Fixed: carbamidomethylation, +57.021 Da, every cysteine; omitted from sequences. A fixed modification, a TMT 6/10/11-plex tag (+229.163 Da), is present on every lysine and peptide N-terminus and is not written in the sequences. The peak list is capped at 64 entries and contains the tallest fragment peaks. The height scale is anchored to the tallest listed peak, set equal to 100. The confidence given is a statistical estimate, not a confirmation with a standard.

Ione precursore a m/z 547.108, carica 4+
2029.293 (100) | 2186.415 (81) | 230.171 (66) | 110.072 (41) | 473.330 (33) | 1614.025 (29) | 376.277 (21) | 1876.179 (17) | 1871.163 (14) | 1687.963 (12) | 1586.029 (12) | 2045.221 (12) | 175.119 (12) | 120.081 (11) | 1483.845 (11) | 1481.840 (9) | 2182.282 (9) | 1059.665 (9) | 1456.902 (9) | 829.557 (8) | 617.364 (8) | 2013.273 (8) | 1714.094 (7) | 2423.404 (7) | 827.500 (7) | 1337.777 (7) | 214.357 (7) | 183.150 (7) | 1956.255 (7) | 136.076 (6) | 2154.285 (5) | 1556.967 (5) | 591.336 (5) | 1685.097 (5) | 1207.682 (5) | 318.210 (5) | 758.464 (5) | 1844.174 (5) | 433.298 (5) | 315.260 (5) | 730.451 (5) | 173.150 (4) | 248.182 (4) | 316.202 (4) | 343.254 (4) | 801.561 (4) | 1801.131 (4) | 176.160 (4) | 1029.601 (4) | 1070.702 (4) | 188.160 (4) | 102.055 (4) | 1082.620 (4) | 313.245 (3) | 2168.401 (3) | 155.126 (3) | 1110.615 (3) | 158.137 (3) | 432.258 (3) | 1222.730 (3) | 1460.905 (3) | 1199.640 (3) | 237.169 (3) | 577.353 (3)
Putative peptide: IKELQKGEVPK
Estimated confidence: very strong
Competing matches: none close
Mods: only the fixed ones | Molecular formula: C89[13C]16H181N19[15N]4O25 | Calculated monoisotopic mass: 2184.4017 Da | Matched intensity: 27% | Backbone bonds with an ion: 7 of 10 | Protein match: Targeting protein for Xklp2 (TPX2, Q9ULW0) | Protein positions: 555-565 | Organism: Homo sapiens | Neutral mass: 2184.403 Da | Order not shown by the fragments: K2-E3, L4-Q5, G7-E8
Peaks accounted for:
2029.293 (100) unassigned | 2186.415 (81) unassigned | 230.171 (66) intact tag | 110.072 (41) unassigned | 473.330 (33) y2 | 1614.025 (29) b8 | 376.277 (21) y1 | 1876.179 (17) unassigned | 1871.163 (14) unassigned | 1687.963 (12) unassigned | 1586.029 (12) a8 | 2045.221 (12) unassigned | 175.119 (12) unassigned | 120.081 (11) unassigned | 1483.845 (11) unassigned | 1481.840 (9) unassigned | 2182.282 (9) unassigned | 1059.665 (9) unassigned | 1456.902 (9) unassigned | 829.557 (8) b3 | 617.364 (8) unassigned | 2013.273 (8) unassigned | 1714.094 (7) unassigned | 2423.404 (7) unassigned | 827.500 (7) unassigned | 1337.777 (7) unassigned | 214.357 (7) unassigned | 183.150 (7) unassigned | 1956.255 (7) unassigned | 136.076 (6) unassigned | 2154.285 (5) unassigned | 1556.967 (5) unassigned | 591.336 (5) unassigned | 1685.097 (5) unassigned | 1207.682 (5) unassigned | 318.210 (5) unassigned | 758.464 (5) y5 | 1844.174 (5) unassigned | 433.298 (5) unassigned | 315.260 (5) a1 | 730.451 (5) unassigned | 173.150 (4) unassigned | 248.182 (4) unassigned | 316.202 (4) unassigned | 343.254 (4) b1 | 801.561 (4) a3 | 1801.131 (4) unassigned | 176.160 (4) unassigned | 1029.601 (4) unassigned | 1070.702 (4) b5 | 188.160 (4) unassigned | 102.055 (4) Imm-E | 1082.620 (4) unassigned | 313.245 (3) unassigned | 2168.401 (3) unassigned | 155.126 (3) unassigned | 1110.615 (3) unassigned | 158.137 (3) unassigned | 432.258 (3) unassigned | 1222.730 (3) unassigned | 1460.905 (3) unassigned | 1199.640 (3) unassigned | 237.169 (3) y2++ | 577.353 (3) unassigned

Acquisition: The biological material was derived from Homo sapiens. enzyme=trypsin. Instrument used: Q Exactive HF-X. Where isotope peaks gave a fragment's charge, it was converted to its singly charged m/z.